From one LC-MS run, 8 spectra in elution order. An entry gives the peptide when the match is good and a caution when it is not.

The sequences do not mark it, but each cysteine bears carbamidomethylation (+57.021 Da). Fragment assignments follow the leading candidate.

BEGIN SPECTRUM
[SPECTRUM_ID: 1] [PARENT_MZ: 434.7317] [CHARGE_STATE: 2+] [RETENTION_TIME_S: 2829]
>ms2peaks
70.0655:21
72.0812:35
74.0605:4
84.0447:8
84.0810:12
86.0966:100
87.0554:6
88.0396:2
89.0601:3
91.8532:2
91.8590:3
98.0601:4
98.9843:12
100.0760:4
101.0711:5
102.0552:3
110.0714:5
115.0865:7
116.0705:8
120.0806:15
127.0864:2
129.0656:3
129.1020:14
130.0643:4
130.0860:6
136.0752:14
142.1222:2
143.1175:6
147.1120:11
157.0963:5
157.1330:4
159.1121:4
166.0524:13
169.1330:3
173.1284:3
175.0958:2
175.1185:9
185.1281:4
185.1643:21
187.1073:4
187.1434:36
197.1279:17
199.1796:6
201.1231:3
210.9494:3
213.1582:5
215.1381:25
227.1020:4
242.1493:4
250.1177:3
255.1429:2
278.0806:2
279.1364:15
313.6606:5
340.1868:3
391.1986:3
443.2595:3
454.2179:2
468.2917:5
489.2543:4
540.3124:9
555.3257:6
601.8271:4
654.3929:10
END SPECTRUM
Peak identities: nothing assigned
Top candidate: not identified

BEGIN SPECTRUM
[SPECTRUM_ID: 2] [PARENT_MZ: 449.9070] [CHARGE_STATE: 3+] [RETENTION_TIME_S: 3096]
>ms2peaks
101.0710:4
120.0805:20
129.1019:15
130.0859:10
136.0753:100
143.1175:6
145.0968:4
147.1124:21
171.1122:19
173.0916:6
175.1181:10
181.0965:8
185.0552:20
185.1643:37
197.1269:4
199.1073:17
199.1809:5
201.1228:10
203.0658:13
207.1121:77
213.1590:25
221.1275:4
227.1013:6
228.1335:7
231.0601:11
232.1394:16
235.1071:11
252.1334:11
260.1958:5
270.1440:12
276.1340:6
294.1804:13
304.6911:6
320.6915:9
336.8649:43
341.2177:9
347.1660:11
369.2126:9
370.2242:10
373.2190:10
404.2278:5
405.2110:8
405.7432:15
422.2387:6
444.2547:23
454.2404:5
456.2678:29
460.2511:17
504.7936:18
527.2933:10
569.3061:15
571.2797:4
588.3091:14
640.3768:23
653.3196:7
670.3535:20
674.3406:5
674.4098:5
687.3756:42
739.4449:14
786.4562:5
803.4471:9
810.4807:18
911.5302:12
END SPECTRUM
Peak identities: nothing assigned
Top candidate: unidentified

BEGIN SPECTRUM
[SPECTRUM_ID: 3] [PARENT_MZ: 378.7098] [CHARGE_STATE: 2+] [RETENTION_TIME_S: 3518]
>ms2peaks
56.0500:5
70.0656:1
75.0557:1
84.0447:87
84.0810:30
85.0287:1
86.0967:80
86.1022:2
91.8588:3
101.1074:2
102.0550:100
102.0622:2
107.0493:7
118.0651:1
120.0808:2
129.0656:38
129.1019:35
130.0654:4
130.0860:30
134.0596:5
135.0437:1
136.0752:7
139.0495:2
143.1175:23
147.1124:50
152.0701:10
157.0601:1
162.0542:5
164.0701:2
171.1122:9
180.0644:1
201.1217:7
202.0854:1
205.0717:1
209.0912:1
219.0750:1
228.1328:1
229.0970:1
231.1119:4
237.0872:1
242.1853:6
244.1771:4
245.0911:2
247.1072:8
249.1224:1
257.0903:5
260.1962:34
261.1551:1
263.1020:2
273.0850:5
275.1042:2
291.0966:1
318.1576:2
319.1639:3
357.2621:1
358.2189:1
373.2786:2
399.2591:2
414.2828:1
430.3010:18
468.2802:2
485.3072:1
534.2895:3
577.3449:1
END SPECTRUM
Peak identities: nothing assigned
Top candidate: no peptide assigned

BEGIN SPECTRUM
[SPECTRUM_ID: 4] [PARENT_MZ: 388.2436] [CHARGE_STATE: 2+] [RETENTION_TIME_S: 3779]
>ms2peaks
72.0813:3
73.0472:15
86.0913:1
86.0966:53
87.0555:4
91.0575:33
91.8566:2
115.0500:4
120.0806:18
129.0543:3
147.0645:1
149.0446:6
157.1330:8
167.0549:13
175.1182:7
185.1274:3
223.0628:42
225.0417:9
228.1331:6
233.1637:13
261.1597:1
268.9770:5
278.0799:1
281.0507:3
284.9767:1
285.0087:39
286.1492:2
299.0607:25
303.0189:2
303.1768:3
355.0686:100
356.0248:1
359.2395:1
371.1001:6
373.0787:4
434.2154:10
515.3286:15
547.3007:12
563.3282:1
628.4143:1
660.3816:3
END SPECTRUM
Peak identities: {"imm(V)": 72.0813, "imm(L/I)": 86.0966, "imm(F)": 120.0806, "y1": 175.1182, "internal-GVA": 228.1331, "a2": 233.1637, "b2": 261.1597, "y3": 359.2395, "y5": 515.3286, "y6": 628.4143}
Top candidate: FIGVALR (50%)

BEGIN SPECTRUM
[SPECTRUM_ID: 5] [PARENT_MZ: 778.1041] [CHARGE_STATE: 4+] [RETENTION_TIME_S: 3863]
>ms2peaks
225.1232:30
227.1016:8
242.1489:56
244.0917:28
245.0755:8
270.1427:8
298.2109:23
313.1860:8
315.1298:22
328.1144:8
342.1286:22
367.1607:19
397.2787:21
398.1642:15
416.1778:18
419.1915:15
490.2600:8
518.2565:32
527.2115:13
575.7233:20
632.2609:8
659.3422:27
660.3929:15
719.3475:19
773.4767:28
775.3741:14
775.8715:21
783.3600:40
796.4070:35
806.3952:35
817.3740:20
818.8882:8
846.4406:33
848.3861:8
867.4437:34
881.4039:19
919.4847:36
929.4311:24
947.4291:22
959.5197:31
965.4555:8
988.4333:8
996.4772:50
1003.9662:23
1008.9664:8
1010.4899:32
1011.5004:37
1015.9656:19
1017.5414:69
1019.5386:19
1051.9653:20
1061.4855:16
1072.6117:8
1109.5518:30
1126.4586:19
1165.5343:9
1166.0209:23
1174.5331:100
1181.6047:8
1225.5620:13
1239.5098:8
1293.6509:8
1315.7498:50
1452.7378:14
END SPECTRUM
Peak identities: nothing assigned
Top candidate: none found

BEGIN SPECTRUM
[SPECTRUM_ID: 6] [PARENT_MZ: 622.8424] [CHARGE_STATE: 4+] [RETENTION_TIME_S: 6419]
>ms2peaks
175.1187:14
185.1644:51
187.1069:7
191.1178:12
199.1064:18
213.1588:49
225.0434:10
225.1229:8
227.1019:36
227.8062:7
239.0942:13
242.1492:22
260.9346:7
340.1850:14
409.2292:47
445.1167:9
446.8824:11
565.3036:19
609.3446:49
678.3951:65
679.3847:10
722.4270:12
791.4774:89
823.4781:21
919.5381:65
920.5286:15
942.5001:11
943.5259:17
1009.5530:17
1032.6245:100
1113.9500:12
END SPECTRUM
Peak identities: {"y1": 175.1187, "a2": 191.1178, "internal-PEL": 340.1850, "y3": 409.2292, "y5": 609.3446, "y6": 722.4270, "y7": 823.4781, "y8": 1009.5530}
Top candidate: FAFVHVLQPTPELWTLSLPHR (90%)
Bond coverage: 6 of 20; Taxon: Saccharomyces cerevisiae; Stretches of unproven order: F1-L13, S17-L18, P19-H20

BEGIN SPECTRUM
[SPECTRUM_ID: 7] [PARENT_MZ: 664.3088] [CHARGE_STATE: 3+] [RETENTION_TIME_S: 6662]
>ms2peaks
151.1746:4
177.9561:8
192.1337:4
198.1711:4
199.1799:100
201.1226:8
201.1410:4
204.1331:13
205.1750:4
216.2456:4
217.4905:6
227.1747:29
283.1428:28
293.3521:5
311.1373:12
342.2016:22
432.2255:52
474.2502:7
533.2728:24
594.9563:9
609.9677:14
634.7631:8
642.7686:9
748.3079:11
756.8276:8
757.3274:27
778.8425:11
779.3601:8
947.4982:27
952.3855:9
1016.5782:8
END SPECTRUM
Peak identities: nothing assigned
Top candidate: not identified

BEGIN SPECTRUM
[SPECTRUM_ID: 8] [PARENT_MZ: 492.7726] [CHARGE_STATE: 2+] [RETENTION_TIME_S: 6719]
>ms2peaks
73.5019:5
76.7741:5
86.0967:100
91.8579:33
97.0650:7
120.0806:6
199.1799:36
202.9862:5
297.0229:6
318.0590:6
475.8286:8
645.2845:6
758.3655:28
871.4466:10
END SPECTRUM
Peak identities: {"imm(L/I)": 86.0967, "imm(F)": 120.0806, "a2": 199.1799, "y6": 758.3655, "y7": 871.4466}
Top candidate: LLVYSFDK (55%)

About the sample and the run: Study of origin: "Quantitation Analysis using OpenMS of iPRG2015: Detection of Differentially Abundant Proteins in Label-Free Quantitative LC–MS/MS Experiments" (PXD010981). Source organism: Saccharomyces cerevisiae. Benchmark study testing how statistical analysis affects the detection of differentially abundant proteins in label-free LC-MS/MS. Four samples with a constant yeast tryptic digest background were spiked with six proteins at different known amounts, and each sample was analysed in three acquisitions. This project holds the OpenMS analysis exported to mzTab. Sample details: strain: S288c (ATCC 204508); material: tryptic digest of whole cells with spiked-in protein digests; spike-in mixture: sample 1. The enzyme used for digestion was trypsin. Which instrument and fragmentation? Q Exactive and HCD.